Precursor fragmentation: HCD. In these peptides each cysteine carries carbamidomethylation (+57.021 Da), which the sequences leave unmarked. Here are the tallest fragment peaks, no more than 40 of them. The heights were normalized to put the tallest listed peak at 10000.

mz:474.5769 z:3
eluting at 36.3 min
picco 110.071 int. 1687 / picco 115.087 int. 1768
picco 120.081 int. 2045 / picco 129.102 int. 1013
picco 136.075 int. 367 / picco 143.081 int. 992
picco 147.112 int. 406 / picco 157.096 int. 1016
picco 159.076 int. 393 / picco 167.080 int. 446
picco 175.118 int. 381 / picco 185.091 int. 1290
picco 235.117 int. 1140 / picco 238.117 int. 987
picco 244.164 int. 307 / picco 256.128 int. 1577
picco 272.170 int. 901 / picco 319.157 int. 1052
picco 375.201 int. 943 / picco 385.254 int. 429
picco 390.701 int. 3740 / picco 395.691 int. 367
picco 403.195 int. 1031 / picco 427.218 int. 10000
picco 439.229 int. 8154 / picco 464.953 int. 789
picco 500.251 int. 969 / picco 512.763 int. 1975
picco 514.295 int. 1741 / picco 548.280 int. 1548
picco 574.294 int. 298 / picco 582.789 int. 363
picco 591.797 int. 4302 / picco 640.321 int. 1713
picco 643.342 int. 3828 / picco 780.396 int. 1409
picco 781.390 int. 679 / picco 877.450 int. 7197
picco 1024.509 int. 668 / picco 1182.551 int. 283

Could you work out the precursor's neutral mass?
1420.709 Da; that is (m/z − 1.00728) times 3.

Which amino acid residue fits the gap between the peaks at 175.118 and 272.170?
Between the peaks lies a gap of 97.052, matching proline (P), for which the residue mass is 97.053.

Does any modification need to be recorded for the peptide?
Yes, modified as follows: deamidation on Q9.

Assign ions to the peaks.
110.071 Imm-H | 115.087 a2 | 120.081 Imm-F | 143.081 b2 | 157.096 int(PS-CO) | 159.076 int(SA) | 167.080 int(PS-H2O) | 175.118 y1 | 185.091 int(PS) | 235.117 int(PH) | 238.117 int(APS-H2O) | 256.128 int(APS) | 272.170 y2 | 385.254 y3 | 390.701 y6(2+) | 403.195 int(PSAF) | 427.218 y11(3+) | 439.229 y7(2+) | 500.251 int(PSAFP) | 512.763 y8(2+) | 514.295 y4 | 548.280 y9(2+) | 582.789 y10-H2O(2+) | 591.797 y10(2+) | 640.321 y11(2+) | 643.342 y5 | 780.396 y6 | 877.450 y7 | 1024.509 y8

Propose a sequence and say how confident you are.
AAPSAFPHQ(deam)ELPR (very strong)